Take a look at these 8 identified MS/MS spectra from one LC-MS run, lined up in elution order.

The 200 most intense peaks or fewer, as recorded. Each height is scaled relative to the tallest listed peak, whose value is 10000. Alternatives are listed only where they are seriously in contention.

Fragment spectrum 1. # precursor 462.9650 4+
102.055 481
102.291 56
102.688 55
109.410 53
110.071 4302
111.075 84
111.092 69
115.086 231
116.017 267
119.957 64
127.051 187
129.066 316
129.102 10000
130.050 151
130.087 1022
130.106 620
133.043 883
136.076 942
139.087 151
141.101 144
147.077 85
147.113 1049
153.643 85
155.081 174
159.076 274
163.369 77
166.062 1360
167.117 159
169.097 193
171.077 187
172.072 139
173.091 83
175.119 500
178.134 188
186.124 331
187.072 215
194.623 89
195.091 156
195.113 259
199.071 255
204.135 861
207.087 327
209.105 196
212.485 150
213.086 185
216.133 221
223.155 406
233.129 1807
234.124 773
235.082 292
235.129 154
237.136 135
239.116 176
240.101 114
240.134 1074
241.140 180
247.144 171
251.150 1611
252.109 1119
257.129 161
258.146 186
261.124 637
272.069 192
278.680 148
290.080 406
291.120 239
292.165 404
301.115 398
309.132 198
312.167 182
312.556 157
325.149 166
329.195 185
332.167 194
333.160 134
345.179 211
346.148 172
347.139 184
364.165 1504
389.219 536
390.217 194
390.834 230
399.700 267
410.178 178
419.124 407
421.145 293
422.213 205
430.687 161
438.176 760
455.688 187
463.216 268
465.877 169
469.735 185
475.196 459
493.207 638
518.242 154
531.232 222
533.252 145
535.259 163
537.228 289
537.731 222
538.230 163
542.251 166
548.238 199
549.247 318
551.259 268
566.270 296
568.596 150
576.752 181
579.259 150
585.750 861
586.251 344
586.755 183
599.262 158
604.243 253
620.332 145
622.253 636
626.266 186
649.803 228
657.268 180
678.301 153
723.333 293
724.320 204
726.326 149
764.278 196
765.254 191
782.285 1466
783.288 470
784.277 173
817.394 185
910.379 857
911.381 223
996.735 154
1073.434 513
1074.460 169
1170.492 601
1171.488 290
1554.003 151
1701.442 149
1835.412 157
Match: IHNGEKPYKC(+57.02)EEC(+57.02)GK
Certainty: 99%
Alternatives: none found
Error: +0.8 ppm
Intensity explained: 62%
Observed mass: 1847.831 Da
Interpreted peaks: y1 at 147.113 | y2 at 204.135 | y3 at 364.165 | y4 at 493.207 | y5 at 622.253 | y6 at 782.285 | y7 at 910.379 | y7++ at 455.688 | y8 at 1073.434 | y8++ at 537.228 | y9 at 1170.492 | y9++ at 585.750 | y9+++ at 390.834 | y10++ at 649.803 | y14+++ at 579.259 | b2 at 251.150 | b4 at 422.213 | b5 at 551.259 | b13+++ at 549.247 | y1-H2O at 129.102 | y1-NH3 at 130.087 | y2-H2O at 186.124 | y3-NH3 at 347.139 | y4-H2O at 475.196 | y5-H2O at 604.243 | y6-H2O at 764.278 | y6-NH3 at 765.254 | y9-H2O++ at 576.752 | b5-H2O at 533.252 | a2 at 223.155 | internal NGE at 301.115 | internal HNG at 309.132 | internal KPY at 389.219 | internal C(+57.02)EE at 419.124 | internal HNGE at 438.176 | immonium E at 102.055 | immonium H at 110.071 | immonium C(cam) at 133.043 | immonium Y at 136.076 | immonium H iso1 at 111.075 | y1-H2O iso1 at 130.106 | y8++ iso1 at 537.731 | y8++ iso2 at 538.230 | y9++ iso1 at 586.251 | y9++ iso2 at 586.755 | y6 iso1 at 783.288 | y7 iso1 at 911.381 | y9 iso1 at 1171.488

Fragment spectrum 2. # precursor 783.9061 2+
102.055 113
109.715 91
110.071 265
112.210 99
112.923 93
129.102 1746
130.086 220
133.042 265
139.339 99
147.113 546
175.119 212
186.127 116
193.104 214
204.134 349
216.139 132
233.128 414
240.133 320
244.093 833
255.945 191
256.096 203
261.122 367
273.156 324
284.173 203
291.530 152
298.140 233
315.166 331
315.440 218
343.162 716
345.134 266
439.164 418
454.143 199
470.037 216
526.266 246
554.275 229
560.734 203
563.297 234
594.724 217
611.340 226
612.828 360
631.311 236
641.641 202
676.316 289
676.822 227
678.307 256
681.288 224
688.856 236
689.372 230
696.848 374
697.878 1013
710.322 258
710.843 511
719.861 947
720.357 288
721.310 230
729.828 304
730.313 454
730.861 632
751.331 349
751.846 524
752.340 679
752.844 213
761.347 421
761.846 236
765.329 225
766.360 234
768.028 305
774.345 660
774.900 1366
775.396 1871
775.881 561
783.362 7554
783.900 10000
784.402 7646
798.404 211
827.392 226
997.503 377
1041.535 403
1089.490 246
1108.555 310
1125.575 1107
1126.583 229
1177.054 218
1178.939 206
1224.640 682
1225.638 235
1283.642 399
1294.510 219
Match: GDAVVGASLRDQNHK
Certainty: 99%
Alternatives: none found
Error: +4.2 ppm
Intensity explained: 57%
Observed mass: 1565.798 Da
Interpreted peaks: y1 at 147.113 | y2 at 284.173 | y4 at 526.266 | y8 at 997.503 | y10 at 1125.575 | y10++ at 563.297 | y11 at 1224.640 | y11++ at 612.828 | y13++ at 697.878 | b3 at 244.093 | b4 at 343.162 | b11 at 1041.535 | b13 at 1283.642 | b14++ at 710.843 | y1-H2O at 129.102 | y1-NH3 at 130.086 | y10-NH3 at 1108.555 | y10-H2O++ at 554.275 | y13-NH3++ at 689.372 | a4 at 315.166 | prec-H2O++ at 774.900 | prec-NH3++ at 775.396 | prec++ at 783.900 | immonium H at 110.071 | prec++ iso1 at 784.402 | y10 iso1 at 1126.583 | y11 iso1 at 1225.638

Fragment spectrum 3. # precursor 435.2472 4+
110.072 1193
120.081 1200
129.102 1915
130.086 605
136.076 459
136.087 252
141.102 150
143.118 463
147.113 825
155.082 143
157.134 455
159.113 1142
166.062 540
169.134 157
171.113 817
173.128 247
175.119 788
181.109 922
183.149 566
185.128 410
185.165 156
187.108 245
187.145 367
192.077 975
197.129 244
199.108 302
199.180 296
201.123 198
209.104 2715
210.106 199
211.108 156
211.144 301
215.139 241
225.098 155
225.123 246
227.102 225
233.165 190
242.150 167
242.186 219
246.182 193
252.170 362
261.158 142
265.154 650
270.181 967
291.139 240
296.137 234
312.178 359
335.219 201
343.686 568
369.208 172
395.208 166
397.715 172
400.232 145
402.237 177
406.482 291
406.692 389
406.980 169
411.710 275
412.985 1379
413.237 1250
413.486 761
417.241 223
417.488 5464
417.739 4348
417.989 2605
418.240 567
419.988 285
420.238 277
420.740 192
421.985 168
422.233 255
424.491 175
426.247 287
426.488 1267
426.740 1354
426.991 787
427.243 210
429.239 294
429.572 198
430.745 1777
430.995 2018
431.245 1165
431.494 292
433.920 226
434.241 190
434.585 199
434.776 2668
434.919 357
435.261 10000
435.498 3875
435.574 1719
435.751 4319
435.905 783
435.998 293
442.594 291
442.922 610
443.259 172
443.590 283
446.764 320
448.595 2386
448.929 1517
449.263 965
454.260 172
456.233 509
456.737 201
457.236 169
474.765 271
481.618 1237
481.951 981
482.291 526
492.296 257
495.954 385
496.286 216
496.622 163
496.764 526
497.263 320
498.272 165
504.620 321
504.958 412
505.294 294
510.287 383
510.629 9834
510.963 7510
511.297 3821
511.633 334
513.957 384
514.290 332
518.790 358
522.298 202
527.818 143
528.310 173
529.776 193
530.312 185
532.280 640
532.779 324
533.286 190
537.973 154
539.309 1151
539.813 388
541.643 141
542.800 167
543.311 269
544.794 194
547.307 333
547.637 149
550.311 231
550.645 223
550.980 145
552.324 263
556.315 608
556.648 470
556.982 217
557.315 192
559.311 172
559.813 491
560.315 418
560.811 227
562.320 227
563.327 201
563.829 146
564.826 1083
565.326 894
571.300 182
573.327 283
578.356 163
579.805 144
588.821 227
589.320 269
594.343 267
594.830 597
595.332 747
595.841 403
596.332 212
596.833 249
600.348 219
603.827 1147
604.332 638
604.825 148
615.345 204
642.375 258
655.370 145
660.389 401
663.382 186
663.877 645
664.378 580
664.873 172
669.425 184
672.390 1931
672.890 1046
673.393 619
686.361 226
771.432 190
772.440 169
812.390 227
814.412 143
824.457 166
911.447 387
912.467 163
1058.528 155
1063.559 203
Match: AHSVPTPRPFRGLFR
Certainty: 98%
Alternatives: none found
Error: +0.6 ppm
Intensity explained: 45%
Observed mass: 1736.960 Da
Interpreted peaks: y1 at 175.119 | y4 at 492.296 | y7++ at 446.764 | y11++ at 672.390 | y11+++ at 448.595 | y12+++ at 481.618 | y13+++ at 510.629 | y14+++ at 556.315 | y14++++ at 417.488 | b2 at 209.104 | b3 at 296.137 | b4 at 395.208 | y9-NH3++ at 564.826 | y10-NH3++ at 615.345 | y11-H2O++ at 663.382 | y11-NH3++ at 663.877 | a2 at 181.109 | prec-H2O++++ at 430.745 | prec-NH3++++ at 430.995 | immonium H at 110.072 | immonium F at 120.081 | b2 iso1 at 210.106 | y14++++ iso1 at 417.739 | y14++++ iso2 at 417.989 | y14++++ iso3 at 418.240 | prec-NH3++++ iso1 at 431.245 | prec-NH3++++ iso2 at 431.494 | y11+++ iso1 at 448.929 | y11+++ iso2 at 449.263 | y12+++ iso1 at 481.951 | y13+++ iso1 at 510.963 | y13+++ iso2 at 511.297 | y13+++ iso3 at 511.633 | y14+++ iso1 at 556.648 | y14+++ iso2 at 556.982 | y14+++ iso3 at 557.315 | y9-NH3++ iso1 at 565.326 | y11-NH3++ iso1 at 664.378 | y11-NH3++ iso2 at 664.873 | y11++ iso1 at 672.890 | y11++ iso2 at 673.393

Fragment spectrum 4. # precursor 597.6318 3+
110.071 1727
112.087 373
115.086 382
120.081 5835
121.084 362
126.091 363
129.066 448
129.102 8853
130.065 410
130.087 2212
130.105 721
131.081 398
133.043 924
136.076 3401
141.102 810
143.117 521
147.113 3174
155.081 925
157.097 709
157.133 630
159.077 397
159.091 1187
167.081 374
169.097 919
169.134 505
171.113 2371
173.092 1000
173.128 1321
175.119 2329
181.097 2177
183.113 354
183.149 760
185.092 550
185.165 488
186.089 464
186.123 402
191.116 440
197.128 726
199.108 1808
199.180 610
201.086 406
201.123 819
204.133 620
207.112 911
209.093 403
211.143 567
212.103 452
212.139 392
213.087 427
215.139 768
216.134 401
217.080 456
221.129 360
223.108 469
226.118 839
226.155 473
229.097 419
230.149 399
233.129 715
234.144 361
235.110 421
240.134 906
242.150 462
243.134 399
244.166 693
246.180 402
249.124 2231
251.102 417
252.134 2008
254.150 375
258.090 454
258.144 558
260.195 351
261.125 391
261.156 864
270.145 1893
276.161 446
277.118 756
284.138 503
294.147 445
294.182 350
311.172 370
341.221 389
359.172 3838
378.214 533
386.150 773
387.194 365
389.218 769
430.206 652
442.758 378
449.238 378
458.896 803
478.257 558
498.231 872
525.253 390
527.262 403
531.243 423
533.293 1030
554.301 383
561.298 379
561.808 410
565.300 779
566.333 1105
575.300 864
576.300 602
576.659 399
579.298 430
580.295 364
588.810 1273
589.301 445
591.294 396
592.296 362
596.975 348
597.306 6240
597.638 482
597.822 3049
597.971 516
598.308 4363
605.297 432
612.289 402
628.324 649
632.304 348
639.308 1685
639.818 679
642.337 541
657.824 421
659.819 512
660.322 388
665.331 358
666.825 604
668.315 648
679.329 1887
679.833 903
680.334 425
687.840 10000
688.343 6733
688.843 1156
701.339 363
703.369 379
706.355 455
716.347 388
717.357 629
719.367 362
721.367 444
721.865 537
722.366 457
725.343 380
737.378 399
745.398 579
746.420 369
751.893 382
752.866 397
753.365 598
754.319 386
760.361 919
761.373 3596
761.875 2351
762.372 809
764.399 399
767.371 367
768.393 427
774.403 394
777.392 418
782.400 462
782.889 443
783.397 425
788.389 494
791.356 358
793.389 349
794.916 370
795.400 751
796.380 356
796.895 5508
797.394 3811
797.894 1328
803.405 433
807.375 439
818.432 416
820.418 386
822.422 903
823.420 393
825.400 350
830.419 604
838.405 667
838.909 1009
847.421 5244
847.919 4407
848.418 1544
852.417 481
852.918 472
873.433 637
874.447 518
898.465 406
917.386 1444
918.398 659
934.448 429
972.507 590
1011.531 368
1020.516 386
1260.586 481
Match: PTAFPC(+57.02)QVLTQRC(+57.02)GR
Certainty: 90%
Alternatives: none found
Error: +1.1 ppm
Intensity explained: 42%
Observed mass: 1789.874 Da
Interpreted peaks: y1 at 175.119 | y10++ at 639.308 | y11++ at 687.840 | y12++ at 761.373 | y13++ at 796.895 | y14++ at 847.421 | b2 at 199.108 | b3 at 270.145 | y4-NH3 at 531.243 | y6-NH3 at 760.361 | y7-NH3 at 873.433 | y8-NH3 at 972.507 | y10-NH3 at 1260.586 | y11-NH3++ at 679.329 | y12-NH3++ at 752.866 | y13-NH3++ at 788.389 | y14-H2O++ at 838.405 | y14-NH3++ at 838.909 | b2-H2O at 181.097 | b3-H2O at 252.134 | a2 at 171.113 | a3 at 242.150 | internal TA-H2O at 155.081 | internal TA at 173.092 | internal LT-H2O at 197.128 | internal LT at 215.139 | internal PC(+57.02) at 258.090 | internal QVL at 341.221 | internal PC(+57.02)Q at 386.150 | immonium R-NH3 at 112.087 | immonium F at 120.081 | immonium C(cam) at 133.043 | immonium F iso1 at 121.084 | y11-NH3++ iso1 at 679.833 | y11-NH3++ iso2 at 680.334 | y11++ iso1 at 688.343 | y11++ iso2 at 688.843 | y12-NH3++ iso1 at 753.365 | y12++ iso1 at 761.875 | y12++ iso2 at 762.372 | y13++ iso1 at 797.394 | y13++ iso2 at 797.894 | y14++ iso1 at 847.919 | y14++ iso2 at 848.418

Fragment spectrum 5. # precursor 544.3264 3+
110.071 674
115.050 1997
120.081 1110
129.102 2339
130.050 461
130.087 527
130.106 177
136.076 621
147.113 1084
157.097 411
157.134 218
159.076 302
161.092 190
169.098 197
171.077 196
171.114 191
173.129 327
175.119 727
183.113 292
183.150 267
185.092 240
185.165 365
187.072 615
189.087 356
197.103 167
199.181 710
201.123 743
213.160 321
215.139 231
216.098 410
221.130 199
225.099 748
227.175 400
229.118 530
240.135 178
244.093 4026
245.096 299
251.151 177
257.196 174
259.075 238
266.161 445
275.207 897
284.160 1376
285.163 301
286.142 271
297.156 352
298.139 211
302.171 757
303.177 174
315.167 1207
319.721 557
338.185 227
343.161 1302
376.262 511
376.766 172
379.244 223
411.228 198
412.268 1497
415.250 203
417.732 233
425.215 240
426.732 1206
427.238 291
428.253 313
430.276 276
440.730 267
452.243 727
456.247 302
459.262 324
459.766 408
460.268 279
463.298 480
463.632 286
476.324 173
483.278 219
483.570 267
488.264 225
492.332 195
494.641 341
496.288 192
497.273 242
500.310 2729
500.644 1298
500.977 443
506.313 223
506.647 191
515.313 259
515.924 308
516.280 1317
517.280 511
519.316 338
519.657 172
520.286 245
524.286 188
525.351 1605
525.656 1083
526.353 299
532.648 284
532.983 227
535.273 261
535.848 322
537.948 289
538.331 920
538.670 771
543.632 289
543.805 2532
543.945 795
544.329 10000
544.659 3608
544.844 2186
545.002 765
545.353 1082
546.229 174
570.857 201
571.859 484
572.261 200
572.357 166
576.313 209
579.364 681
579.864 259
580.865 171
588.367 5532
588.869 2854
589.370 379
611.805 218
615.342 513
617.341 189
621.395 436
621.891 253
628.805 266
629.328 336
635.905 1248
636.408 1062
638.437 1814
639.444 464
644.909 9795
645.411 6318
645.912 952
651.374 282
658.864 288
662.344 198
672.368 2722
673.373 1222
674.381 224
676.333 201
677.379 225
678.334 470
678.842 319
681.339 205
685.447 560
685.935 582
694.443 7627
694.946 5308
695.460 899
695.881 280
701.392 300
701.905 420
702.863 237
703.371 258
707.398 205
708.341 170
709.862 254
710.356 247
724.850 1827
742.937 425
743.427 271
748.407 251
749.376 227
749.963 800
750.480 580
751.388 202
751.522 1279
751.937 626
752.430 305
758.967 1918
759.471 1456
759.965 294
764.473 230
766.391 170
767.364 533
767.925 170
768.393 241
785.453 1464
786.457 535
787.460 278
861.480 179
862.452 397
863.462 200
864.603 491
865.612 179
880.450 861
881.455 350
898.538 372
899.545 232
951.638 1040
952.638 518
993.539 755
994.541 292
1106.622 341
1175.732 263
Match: GGEVLSHSLLLLHKK
Certainty: 99%
Alternatives: none found
Error: +0.5 ppm
Intensity explained: 64%
Observed mass: 1629.957 Da
Interpreted peaks: y1 at 147.113 | y2 at 275.207 | y3 at 412.268 | y4 at 525.351 | y5 at 638.437 | y5++ at 319.721 | y6 at 751.522 | y6++ at 376.262 | y7 at 864.603 | y8 at 951.638 | y8++ at 476.324 | y10 at 1175.732 | y10++ at 588.367 | y11++ at 644.909 | y12++ at 694.443 | y12+++ at 463.298 | y13++ at 758.967 | y13+++ at 506.313 | b2 at 115.050 | b3 at 244.093 | b4 at 343.161 | b5 at 456.247 | b8 at 767.364 | b9 at 880.450 | b9++ at 440.730 | b10 at 993.539 | b10++ at 497.273 | b11 at 1106.622 | b14++ at 742.937 | y1-H2O at 129.102 | y1-NH3 at 130.087 | y2-H2O at 257.196 | y9-H2O++ at 535.848 | y10-H2O++ at 579.364 | y11-H2O++ at 635.905 | y12-NH3++ at 685.935 | y13-H2O++ at 749.963 | b9-H2O at 862.452 | b10-H2O++ at 488.264 | a3 at 216.098 | a4 at 315.167 | a5 at 428.253 | prec+++ at 544.329 | internal GE-CO at 159.076 | internal LS-CO at 173.129 | internal LS-H2O at 183.113 | internal VL-CO at 185.165 | internal GE at 187.072 | internal SH-CO at 197.103 | internal LL-CO at 199.181 | internal LS at 201.123 | internal VL at 213.160 | internal SH at 225.099 | internal LL at 227.175 | internal EV at 229.118 | internal LH at 251.151 | internal HK at 266.161 | internal GEV at 286.142 | internal LSH at 338.185 | internal LHK at 379.244 | internal LSHS at 425.215 | internal LLHK at 492.332 | immonium H at 110.071 | y1-H2O iso1 at 130.106 | b3 iso1 at 245.096 | y6++ iso1 at 376.766 | y12+++ iso1 at 463.632 | y13+++ iso1 at 506.647 | y4 iso1 at 526.353 | prec+++ iso1 at 544.659 | y10-H2O++ iso1 at 579.864 | y10++ iso1 at 588.869 | y10++ iso2 at 589.370 | y11-H2O++ iso1 at 636.408 | y5 iso1 at 639.444 | y11++ iso1 at 645.411 | y11++ iso2 at 645.912 | y12++ iso1 at 694.946 | y13++ iso1 at 759.471 | b9-H2O iso1 at 863.462 | y7 iso1 at 865.612 | b9 iso1 at 881.455 | y8 iso1 at 952.638 | b10 iso1 at 994.541

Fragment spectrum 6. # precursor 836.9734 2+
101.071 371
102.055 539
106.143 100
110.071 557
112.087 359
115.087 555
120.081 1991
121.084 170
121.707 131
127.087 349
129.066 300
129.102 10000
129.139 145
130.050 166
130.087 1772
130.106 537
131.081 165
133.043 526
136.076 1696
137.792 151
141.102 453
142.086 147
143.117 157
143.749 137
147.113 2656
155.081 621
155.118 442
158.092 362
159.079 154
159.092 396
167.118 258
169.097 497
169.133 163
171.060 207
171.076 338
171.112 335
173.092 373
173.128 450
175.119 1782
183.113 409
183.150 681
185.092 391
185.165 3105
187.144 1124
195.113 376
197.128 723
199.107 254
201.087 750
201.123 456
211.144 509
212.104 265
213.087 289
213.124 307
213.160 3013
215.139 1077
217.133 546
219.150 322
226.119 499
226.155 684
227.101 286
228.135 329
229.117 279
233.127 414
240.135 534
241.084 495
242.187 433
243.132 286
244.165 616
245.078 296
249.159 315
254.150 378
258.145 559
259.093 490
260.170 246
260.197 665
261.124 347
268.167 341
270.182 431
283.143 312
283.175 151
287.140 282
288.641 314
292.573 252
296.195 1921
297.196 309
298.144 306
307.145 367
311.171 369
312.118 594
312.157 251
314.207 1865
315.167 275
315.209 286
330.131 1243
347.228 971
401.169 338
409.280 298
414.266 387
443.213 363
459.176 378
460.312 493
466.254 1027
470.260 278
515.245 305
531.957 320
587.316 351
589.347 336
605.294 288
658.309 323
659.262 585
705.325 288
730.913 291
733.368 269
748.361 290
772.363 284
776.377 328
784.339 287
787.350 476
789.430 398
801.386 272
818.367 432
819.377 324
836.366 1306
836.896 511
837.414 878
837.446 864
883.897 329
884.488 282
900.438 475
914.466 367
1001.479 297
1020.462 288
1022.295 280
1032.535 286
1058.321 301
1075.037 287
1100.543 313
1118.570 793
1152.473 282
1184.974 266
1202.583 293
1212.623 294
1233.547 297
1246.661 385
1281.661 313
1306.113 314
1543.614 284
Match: VITLKAEEAEELSIK
Certainty: 99%
Alternatives: none found
Error: +1.7 ppm
Intensity explained: 40%
Observed mass: 1671.932 Da
Interpreted peaks: y1 at 147.113 | y2 at 260.197 | y3 at 347.228 | y4 at 460.312 | y5 at 589.347 | y7 at 789.430 | y10 at 1118.570 | y11 at 1246.661 | b2 at 213.160 | b3 at 314.207 | y1-H2O at 129.102 | y1-NH3 at 130.087 | y2-H2O at 242.187 | y10-H2O at 1100.543 | b3-H2O at 296.195 | b4-H2O at 409.280 | a2 at 185.165 | internal AEE-H2O at 312.118 | internal AEE at 330.131 | internal AEEA at 401.169 | internal AEEL at 443.213 | internal EEAE at 459.176 | immonium E at 102.055 | b3-H2O iso1 at 297.196 | b3 iso1 at 315.209

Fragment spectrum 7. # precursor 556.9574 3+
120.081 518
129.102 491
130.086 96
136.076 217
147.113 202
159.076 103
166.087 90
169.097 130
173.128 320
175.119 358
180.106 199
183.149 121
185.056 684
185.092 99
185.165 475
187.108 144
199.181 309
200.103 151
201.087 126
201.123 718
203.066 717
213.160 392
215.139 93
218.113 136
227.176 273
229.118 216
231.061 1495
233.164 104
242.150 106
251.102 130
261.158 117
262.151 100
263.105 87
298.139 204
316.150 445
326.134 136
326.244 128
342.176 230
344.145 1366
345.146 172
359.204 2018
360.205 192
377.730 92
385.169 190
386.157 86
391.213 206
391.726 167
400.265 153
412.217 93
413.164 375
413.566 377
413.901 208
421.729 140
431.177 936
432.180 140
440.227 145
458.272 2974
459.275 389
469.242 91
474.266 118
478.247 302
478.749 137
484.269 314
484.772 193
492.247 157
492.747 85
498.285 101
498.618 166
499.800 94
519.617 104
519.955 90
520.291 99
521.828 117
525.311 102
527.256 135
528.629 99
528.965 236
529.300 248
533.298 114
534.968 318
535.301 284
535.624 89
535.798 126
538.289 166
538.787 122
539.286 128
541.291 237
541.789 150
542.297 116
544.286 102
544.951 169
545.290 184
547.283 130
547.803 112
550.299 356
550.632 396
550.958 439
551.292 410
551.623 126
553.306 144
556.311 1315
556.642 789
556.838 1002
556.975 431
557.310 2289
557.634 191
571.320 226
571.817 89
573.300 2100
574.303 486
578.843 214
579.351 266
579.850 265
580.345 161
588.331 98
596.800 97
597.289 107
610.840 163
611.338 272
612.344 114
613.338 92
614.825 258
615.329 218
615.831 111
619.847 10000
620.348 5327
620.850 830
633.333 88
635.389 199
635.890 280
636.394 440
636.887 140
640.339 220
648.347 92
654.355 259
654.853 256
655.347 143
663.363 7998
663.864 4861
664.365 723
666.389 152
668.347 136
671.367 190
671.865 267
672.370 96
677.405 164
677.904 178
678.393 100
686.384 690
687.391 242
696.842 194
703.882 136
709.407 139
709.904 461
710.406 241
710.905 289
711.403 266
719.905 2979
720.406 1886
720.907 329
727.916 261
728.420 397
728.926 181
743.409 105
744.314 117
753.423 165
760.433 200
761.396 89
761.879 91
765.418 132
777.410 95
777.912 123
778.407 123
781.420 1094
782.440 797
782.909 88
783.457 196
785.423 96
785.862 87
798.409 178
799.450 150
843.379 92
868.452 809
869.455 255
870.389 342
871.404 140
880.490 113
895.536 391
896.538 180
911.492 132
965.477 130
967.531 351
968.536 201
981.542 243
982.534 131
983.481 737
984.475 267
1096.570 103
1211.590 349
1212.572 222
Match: DDLSPARDLLDVPSR
Certainty: 99%
Alternatives: none found
Error: +1.5 ppm
Intensity explained: 64%
Observed mass: 1667.850 Da
Interpreted peaks: y1 at 175.119 | y2 at 262.151 | y3 at 359.204 | y3++ at 180.106 | y4 at 458.272 | y5 at 573.300 | y6 at 686.384 | y10++ at 571.320 | y11++ at 619.847 | y12++ at 663.363 | y13++ at 719.905 | b2 at 231.061 | b3 at 344.145 | b4 at 431.177 | b8 at 870.389 | b9 at 983.481 | b9++ at 492.247 | b10 at 1096.570 | b11 at 1211.590 | y3-NH3 at 342.176 | y7-NH3 at 782.440 | y7-NH3++ at 391.726 | y11-H2O++ at 610.840 | y11-NH3++ at 611.338 | y12-H2O++ at 654.355 | b3-H2O at 326.134 | b4-H2O at 413.164 | b9-H2O at 965.477 | b11-H2O++ at 597.289 | a2 at 203.066 | a3 at 316.150 | prec-H2O+++ at 550.958 | internal PA at 169.097 | internal LS-CO at 173.128 | internal SP at 185.092 | internal LL-CO at 199.181 | internal LS at 201.123 | internal LL at 227.176 | internal DL at 229.118 | internal PARD at 440.227 | internal PARDL at 553.306 | internal PARDLL at 666.389 | b3 iso1 at 345.146 | y3 iso1 at 360.205 | b4 iso1 at 432.180 | y4 iso1 at 459.275 | b9++ iso1 at 492.747 | prec-H2O+++ iso1 at 551.292 | prec-H2O+++ iso2 at 551.623 | y10++ iso1 at 571.817 | y5 iso1 at 574.303 | y11++ iso1 at 620.348 | y11++ iso2 at 620.850 | y12-H2O++ iso1 at 654.853 | y12++ iso1 at 663.864 | y12++ iso2 at 664.365 | y6 iso1 at 687.391 | y13++ iso1 at 720.406 | y13++ iso2 at 720.907

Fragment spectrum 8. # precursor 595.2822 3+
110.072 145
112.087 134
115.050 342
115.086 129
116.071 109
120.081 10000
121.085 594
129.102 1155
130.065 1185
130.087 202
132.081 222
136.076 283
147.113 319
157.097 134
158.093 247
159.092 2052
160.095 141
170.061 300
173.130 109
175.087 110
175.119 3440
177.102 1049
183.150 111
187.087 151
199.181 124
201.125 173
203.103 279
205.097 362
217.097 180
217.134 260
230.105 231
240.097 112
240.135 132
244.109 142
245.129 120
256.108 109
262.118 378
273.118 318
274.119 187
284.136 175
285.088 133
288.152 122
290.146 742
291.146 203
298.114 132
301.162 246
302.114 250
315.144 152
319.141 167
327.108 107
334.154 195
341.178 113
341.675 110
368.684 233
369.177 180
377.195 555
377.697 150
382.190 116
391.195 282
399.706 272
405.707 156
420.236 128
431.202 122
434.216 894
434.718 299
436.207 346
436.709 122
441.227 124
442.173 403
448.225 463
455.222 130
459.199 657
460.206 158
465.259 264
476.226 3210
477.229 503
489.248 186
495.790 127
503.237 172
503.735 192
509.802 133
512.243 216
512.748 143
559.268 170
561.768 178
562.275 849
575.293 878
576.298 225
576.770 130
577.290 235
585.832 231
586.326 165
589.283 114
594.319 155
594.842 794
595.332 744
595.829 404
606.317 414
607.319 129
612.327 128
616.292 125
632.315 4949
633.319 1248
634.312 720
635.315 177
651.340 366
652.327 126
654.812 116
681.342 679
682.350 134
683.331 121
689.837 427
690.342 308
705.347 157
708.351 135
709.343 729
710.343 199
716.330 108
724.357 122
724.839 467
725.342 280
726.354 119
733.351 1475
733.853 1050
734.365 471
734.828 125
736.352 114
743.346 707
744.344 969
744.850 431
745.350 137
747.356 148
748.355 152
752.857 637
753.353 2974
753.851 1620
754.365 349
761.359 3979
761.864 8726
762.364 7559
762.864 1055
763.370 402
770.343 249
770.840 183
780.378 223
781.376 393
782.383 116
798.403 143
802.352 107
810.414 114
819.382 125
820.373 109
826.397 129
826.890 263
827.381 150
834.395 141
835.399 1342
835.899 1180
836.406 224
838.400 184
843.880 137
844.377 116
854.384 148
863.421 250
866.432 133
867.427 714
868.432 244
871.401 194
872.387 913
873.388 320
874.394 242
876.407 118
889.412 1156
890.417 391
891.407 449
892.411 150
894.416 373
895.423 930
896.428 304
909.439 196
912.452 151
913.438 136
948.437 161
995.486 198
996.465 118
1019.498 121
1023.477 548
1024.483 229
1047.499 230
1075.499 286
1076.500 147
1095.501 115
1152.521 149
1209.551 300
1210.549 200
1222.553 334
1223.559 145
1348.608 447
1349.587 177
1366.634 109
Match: GGFGSRFWQEGVWDR
Certainty: 99%
Alternatives: none found
Error: +1.2 ppm
Intensity explained: 75%
Observed mass: 1782.825 Da
Interpreted peaks: y1 at 175.119 | y2 at 290.146 | y3 at 476.226 | y4 at 575.293 | y4++ at 288.152 | y5 at 632.315 | y6 at 761.359 | y7 at 889.412 | y8 at 1075.499 | y9 at 1222.553 | y10++ at 689.837 | y11++ at 733.351 | y12++ at 761.864 | y13++ at 835.399 | b2 at 115.050 | b3 at 262.118 | b4 at 319.141 | b6 at 562.275 | b7 at 709.343 | b8 at 895.423 | b9 at 1023.477 | b9++ at 512.243 | b10 at 1152.521 | b10++ at 576.770 | b11 at 1209.551 | b12++ at 654.812 | y1-NH3 at 158.093 | y2-NH3 at 273.118 | y3-NH3 at 459.199 | y3-NH3++ at 230.105 | y6-H2O at 743.346 | y7-H2O at 871.401 | y7-NH3 at 872.387 | y7-H2O++ at 436.207 | y11-NH3++ at 724.839 | y12-H2O++ at 752.857 | y12-NH3++ at 753.353 | y13-H2O++ at 826.397 | y13-NH3++ at 826.890 | b3-H2O at 244.109 | b9-H2O++ at 503.237 | b9-NH3++ at 503.735 | a4 at 291.146 | a8 at 867.427 | a9 at 995.486 | prec-H2O+++ at 589.283 | internal GV-CO at 129.102 | internal GV at 157.097 | internal GF-CO at 177.102 | internal GF at 205.097 | internal WD-CO at 274.119 | internal GSR at 301.162 | internal WD at 302.114 | internal WQ at 315.144 | internal FW at 334.154 | internal SRFW at 577.290 | immonium R-NH3 at 112.087 | immonium F at 120.081 | immonium W at 159.092 | immonium F iso1 at 121.085 | immonium W iso1 at 160.095 | y7-H2O++ iso1 at 436.709 | y3-NH3 iso1 at 460.206 | y3 iso1 at 477.229 | b9++ iso1 at 512.748 | y4 iso1 at 576.298 | y5 iso1 at 633.319 | y10++ iso1 at 690.342 | b7 iso1 at 710.343 | y11-NH3++ iso1 at 725.342 | y11++ iso1 at 733.853 | y12-NH3++ iso1 at 753.851 | y12++ iso1 at 762.364 | y12++ iso2 at 762.864 | y12++ iso3 at 763.370 | y13++ iso1 at 835.899 | y13++ iso2 at 836.406 | a8 iso1 at 868.432 | y7-NH3 iso1 at 873.388 | y7-NH3 iso2 at 874.394 | y7 iso1 at 890.417 | b8 iso1 at 896.428 | b9 iso1 at 1024.483 | y8 iso1 at 1076.500 | b11 iso1 at 1210.549 | y9 iso1 at 1223.559

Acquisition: Sample details: run type: standard. Precursor fragmentation: HCD. These are synthetic peptides, not a digest.